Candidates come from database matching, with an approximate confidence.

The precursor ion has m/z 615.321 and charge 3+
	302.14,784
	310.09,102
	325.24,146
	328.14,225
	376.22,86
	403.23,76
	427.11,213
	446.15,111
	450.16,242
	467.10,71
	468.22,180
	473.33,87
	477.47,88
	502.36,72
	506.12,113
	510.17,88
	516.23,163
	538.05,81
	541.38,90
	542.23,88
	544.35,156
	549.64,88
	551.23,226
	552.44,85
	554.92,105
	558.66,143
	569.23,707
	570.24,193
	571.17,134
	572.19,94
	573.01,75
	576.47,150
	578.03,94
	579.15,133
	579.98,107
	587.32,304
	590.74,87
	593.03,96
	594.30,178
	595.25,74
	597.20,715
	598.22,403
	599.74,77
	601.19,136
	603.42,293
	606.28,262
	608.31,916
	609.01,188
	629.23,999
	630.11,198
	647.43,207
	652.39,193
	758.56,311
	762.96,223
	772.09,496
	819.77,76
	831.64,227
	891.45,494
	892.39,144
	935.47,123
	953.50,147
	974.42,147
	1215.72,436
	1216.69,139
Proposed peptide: (+229.16)-NPQPPQPQVPETPW, 0.90
Elemental formula: C82[13C]4H127N20[15N]O24
Calculated monoisotopic mass: 1842.9467 Da
Intensity explained: 45%
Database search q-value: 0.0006
Species: Rattus norvegicus
Stretches of unproven order: N1-Q3, P4-Q6, P7-V9, P10-E11, P13-W14
Peak identities:
- 302.14: y2
- 403.23: y3
- 551.23: b3-H2O
- 569.23: b3
- 570.24: b3 isotope
- 608.31: b9++
- 629.23: y5
- 630.11: y5 isotope
- 762.96: b12-H2O++
- 772.09: b12++
- 891.45: b6
- 892.39: b6 isotope
- 935.47: y8-H2O
- 953.50: y8
- 1215.72: b9
- 1216.69: b9 isotope

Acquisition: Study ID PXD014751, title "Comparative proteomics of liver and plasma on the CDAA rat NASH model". The sample comes from Rattus norvegicus. The sample: strain: Han Wistar (RjHan:WI); time: 12 weeks on diet; diet: CDAA and CSAA animals mixed in one TMT plex. Proteolytic enzyme: trypsin. MS/MS on Orbitrap Fusion Lumos, fragmentation by CID. Fragments were measured at unit resolution, so match them within 0.5 m/z.